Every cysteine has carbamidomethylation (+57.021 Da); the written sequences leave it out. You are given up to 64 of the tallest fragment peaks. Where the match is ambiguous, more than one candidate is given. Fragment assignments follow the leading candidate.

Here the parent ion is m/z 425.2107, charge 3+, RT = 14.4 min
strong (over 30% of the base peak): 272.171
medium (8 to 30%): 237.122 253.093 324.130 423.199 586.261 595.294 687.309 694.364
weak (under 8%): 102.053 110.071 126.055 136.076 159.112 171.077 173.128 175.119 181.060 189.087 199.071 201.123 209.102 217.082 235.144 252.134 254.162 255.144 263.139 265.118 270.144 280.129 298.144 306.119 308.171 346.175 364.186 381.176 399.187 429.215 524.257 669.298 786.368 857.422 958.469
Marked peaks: y1+ at 175.119, y2+ at 272.171, y4+ at 524.257, y5+ at 595.294, y6+ at 694.364, y7+ at 857.422, y7++ at 429.215, y8+ at 958.469, b2+ at 217.082, y2-H2O+ at 254.162, y2-NH3+ at 255.144, b2-H2O+ at 199.071, b4-H2O+ at 399.187, a2+ at 189.087, internal-VT-CO at 173.128, internal-VT at 201.123, internal-AH at 209.102, internal-YV-CO at 235.144, internal-TY-CO at 237.122, internal-HD at 253.093, internal-YV at 263.139, internal-TY at 265.118, internal-VAH at 308.171, internal-AHD at 324.130, internal-VTY-H2O at 346.175, internal-VTY at 364.186, internal-VAHD at 423.199, immonium H at 110.071, immonium Y at 136.076
Candidate: ESVTYVAHDPR - 0.99
Theoretical neutral mass: 1272.6099 Da
Precursor error: +0.3 ppm
Bond coverage: 8 of 10
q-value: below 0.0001
Source protein: Actin-like protein (SMACR_07827, A0A8S8ZSI6)
Location: 217-227
Protein's organism: Sordaria macrospora
Residues the ladder does not order: E1-S2, H8-D9

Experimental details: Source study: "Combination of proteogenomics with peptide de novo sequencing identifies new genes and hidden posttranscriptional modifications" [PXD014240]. Sample origin: Sordaria macrospora. The sample: strain: R19027 (wild type); genotype: wild type; genome: PRJNA391581; material: mycelium; time: 7 days; medium: BMM liquid medium; method: trypsin digestion, pH 8. Cleaved with trypsin.